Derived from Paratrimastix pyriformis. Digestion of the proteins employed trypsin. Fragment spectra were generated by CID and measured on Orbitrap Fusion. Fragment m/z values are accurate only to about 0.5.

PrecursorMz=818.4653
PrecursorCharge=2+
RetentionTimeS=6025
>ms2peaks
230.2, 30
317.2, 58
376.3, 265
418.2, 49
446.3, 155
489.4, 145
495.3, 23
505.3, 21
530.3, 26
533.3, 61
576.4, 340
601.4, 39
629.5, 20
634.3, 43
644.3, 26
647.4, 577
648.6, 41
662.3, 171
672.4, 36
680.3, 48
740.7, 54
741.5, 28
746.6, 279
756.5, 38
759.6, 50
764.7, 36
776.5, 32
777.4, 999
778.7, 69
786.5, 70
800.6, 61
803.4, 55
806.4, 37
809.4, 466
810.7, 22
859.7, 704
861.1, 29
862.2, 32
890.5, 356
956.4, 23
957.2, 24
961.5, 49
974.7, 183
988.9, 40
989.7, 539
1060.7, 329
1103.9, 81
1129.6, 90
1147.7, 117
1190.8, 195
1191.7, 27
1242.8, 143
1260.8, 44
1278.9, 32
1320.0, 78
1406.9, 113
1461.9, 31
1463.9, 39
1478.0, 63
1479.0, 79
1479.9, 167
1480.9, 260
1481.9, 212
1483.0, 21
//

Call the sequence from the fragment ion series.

The precursor at m/z 818.4653 with charge 2+ has a neutral mass of 1634.916 Da.

y series from the C-terminal end, starting value H2O + H+ (19.018):
y1 376.3: +357.3 = K(+229.16)
y2 489.4: +113.1 = L/I
y3 576.4: +87.0 = S
y4 647.4: +71.0 = A
y5 746.6: +99.2 = V
y6 859.7: +113.1 = L/I
y7 974.7: +115.0 = D
y8 1103.9: +129.2 = E
y9 1190.8: +86.9 = S
y10 1320.0: +129.2 = E
From the end of the y ladder to the whole peptide (MH+): 315.9 = S with the terminal +229.16

b ladder from the N-terminus, baseline proton = 1.007:
b1 317.2: +316.2 = S with the terminal +229.16
b2 446.3: +129.1 = E
b3 533.3: +87.0 = S
b4 662.3: +129.0 = E
b5 777.4: +115.1 = D
b6 890.5: +113.1 = L/I
b7 989.7: +99.2 = V
b8 1060.7: +71.0 = A
b9 1147.7: +87.0 = S
b10 1260.8: +113.1 = L/I
Gap from the last b ion to MH+ - H2O: 357.1 = K(+229.16)

(+229.16)-SESEDLVASLK(+229.16) matches; calculated mass 1634.913 Da. Telling L from I takes more than these masses.

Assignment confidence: 0.99
Fragment annotation:
  317.2 b1
  376.3 y1
  418.2 a2
  446.3 b2
  489.4 y2
  505.3 a3
  533.3 b3
  576.4 y3
  629.5 y4-H2O
  634.3 a4
  644.3 b4-H2O
  647.4 y4
  662.3 b4
  746.6 y5
  759.6 b5-H2O
  777.4 b5
  809.4 precursor-H2O++
  859.7 y6
  890.5 b6
  974.7 y7
  989.7 b7
  1060.7 b8
  1103.9 y8
  1129.6 b9-H2O
  1147.7 b9
  1190.8 y9
  1191.7 y9 M+1
  1242.8 b10-H2O
  1260.8 b10
  1320.0 y10